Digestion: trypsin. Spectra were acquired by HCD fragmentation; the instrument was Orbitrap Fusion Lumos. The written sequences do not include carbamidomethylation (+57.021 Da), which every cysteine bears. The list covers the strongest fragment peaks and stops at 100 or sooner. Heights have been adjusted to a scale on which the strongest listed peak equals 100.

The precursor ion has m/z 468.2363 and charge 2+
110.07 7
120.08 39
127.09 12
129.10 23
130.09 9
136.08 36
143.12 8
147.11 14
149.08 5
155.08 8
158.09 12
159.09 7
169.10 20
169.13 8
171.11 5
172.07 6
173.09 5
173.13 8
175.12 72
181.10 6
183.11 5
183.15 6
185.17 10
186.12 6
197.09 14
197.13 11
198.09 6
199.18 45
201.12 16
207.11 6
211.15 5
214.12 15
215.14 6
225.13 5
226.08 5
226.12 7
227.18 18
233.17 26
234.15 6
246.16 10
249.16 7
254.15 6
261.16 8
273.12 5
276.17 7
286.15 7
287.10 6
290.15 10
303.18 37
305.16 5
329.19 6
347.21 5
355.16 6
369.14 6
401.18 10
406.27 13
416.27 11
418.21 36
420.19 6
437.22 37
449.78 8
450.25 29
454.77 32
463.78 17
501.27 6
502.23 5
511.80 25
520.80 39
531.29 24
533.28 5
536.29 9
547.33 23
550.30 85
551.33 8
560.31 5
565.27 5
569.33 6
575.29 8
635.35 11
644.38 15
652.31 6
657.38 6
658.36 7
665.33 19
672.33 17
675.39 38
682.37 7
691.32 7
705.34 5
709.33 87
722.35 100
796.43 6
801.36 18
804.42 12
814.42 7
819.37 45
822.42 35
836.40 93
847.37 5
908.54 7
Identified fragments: y1 (175.12), y2 (290.15), y3 (437.22), y4 (550.30), y5 (665.33), y6 (722.35), y7 (836.40), b2 (214.12), y1-NH3 (158.09), y2-NH3 (273.12), y3-NH3 (420.19), y4-NH3 (533.28), y7-NH3 (819.37), b2-NH3 (197.09), b4-NH3 (369.14), a2 (186.12), internal NGD (287.10), immonium F (120.08)
Top candidate: VNGDLFDR - near certain, 99%
Modified residues: none
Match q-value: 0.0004
Order not fixed by the main ion series: none
Looks chimeric with: GIHVEVPPAEAER (3+), giving b2 (171.11), b5 (536.29), y5 (575.29), b6 (635.35), y6 (672.33)